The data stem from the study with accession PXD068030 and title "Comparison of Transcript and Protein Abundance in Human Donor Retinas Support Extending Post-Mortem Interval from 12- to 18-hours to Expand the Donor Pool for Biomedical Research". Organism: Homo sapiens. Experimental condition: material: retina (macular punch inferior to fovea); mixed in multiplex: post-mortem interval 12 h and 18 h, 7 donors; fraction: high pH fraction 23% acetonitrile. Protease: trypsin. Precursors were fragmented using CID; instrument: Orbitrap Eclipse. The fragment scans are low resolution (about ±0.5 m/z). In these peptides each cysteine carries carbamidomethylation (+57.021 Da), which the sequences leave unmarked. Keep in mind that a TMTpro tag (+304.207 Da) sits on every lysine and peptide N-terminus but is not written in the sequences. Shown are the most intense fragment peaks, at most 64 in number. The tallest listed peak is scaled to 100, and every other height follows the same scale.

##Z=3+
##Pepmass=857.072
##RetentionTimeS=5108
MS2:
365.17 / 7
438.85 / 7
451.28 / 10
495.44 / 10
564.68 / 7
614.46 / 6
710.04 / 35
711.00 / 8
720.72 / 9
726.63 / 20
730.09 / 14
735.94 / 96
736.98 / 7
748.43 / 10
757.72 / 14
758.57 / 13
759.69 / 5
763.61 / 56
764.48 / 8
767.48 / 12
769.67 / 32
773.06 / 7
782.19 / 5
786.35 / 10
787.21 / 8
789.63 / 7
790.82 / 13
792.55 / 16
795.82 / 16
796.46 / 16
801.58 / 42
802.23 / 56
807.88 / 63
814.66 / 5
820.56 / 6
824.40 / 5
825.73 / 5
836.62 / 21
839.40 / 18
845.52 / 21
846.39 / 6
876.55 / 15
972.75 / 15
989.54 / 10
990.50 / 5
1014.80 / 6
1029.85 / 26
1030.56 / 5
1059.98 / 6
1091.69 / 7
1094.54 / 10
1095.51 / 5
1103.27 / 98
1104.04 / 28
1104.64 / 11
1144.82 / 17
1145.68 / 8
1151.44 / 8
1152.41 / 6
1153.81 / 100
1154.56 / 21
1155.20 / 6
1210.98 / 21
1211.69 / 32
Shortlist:
1. EGSGIGAIDSNLDWSHNFTNM (prob. 0.99)
Modifications: only the fixed ones; Calculated monoisotopic mass: 2568.1876 Da; Explained intensity: 39%; Cleavages seen: 12 of 20; Source protein: Citrate synthase, mitochondrial (CS, O75390); Observed mass: 2568.194 Da
Ions assigned: 1153.81 b19(2+) | 1103.27 b18(2+) | 763.61 y6 | 710.04 b12(2+) | 1029.85 b17(2+) | 1210.98 b20(2+) | 1144.82 b19-H2O(2+) | 876.55 b7 | 972.75 b16(2+) | 790.82 y13(2+) | 767.48 b13(2+) | 1104.64 b9 | 748.43 b5 | 989.54 b8 | 764.48 y6 isotope | 1151.44 y9 | 365.17 y3 | 1152.41 y9 isotope | 990.50 b8 isotope